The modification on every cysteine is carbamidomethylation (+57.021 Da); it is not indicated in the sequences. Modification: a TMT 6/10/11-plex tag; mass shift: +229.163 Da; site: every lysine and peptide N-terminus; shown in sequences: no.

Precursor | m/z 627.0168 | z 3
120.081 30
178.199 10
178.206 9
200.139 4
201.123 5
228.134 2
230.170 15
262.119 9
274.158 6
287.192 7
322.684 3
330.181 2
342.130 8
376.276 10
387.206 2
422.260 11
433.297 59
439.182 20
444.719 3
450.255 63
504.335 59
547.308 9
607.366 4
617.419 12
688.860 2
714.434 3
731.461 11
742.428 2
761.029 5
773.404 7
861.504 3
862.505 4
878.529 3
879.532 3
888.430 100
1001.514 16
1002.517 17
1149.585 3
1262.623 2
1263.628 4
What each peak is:
mz,ion
376.276,y1
433.297,y2
504.335,y3
617.419,y4
731.461,y5
878.529,y6
287.192,b1
450.255,b2
547.308,b3
773.404,b5
888.430,b6
1001.514,b7
1262.623,b9
714.434,y5-17
861.504,y6-17
422.260,a2
200.139,int NL-28
228.134,int NL
262.119,int FN
342.130,int PED
439.182,int PPED
120.081,imm(F)
230.170,whole tag
1002.517,b7+i
Proposed peptides:
1. GYPPEDIFNLAGK | almost certain, 99%
Modifications: only the fixed ones
Molecular formula: C82[13C]8H137N17[15N]2O24
Monoisotopic mass: 1878.0293 Da
Intensity explained: 88%
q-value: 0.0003
Protein match: N-acetylneuraminate-9-phosphate synthase (Nans, Q99J77)
Protein positions: 321-333
Species: Mus musculus
Residues whose order the peaks leave open: P4-E5

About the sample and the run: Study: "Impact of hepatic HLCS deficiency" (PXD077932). Organism: Mus musculus. Conditions of this sample: run type: fraction series; material: liver; genotype: Hlcs floxed; time: 24 h fasted; tmt mix: eGFP-injected control and iCre-injected Hlcs liver knockout; fraction: 8. Protease for the digest: trypsin. Instrument: Orbitrap Fusion Lumos (fragmentation by HCD).